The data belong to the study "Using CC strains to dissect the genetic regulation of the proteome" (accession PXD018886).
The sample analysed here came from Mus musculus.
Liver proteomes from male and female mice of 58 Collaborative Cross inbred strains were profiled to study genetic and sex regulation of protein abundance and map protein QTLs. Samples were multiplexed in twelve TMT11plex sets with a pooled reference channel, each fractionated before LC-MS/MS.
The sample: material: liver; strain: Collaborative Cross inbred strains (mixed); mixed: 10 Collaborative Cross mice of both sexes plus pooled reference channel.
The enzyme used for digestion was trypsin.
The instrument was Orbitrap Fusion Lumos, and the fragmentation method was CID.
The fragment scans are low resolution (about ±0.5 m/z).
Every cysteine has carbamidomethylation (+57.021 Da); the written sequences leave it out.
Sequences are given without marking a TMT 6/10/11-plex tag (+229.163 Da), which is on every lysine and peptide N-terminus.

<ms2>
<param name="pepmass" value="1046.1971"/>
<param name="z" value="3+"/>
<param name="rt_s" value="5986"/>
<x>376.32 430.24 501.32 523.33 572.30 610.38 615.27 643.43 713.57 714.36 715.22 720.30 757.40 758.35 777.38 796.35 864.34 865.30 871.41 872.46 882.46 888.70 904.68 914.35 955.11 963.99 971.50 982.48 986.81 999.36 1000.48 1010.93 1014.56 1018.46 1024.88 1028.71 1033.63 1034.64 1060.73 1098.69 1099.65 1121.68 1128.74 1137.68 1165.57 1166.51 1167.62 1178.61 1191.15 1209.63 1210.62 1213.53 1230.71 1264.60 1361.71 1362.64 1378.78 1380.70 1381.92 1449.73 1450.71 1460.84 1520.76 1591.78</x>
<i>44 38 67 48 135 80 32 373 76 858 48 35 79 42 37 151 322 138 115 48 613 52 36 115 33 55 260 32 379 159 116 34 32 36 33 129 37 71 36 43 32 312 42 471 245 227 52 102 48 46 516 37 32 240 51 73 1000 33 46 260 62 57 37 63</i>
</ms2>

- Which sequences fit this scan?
  QAGSFGSPGFPVNNSSSSTVQNFSFK
Reliability: 0.99

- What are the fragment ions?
  376.32: y1, 523.33: y2, 610.38: y3, 720.30: b5, 757.40: y4, 758.35: y4 iso1, 777.38: b6, 864.34: b7, 865.30: b7 iso1, 871.41: y5, 872.46: y5 iso1, 882.46: b16++, 982.48: y6-NH3, 986.81: y16++, 999.36: y6, 1010.93: b19-H2O++, 1018.46: b9, 1098.69: y7, 1099.65: y7 iso1, 1165.57: b10, 1166.51: b10 iso1, 1264.60: b23++, 1361.71: b12, 1460.84: y11

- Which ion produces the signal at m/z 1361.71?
  The m/z 1361.71 peak is b12, meaning the first 12 residues (QAGSFGSPGFPV), charge 1+.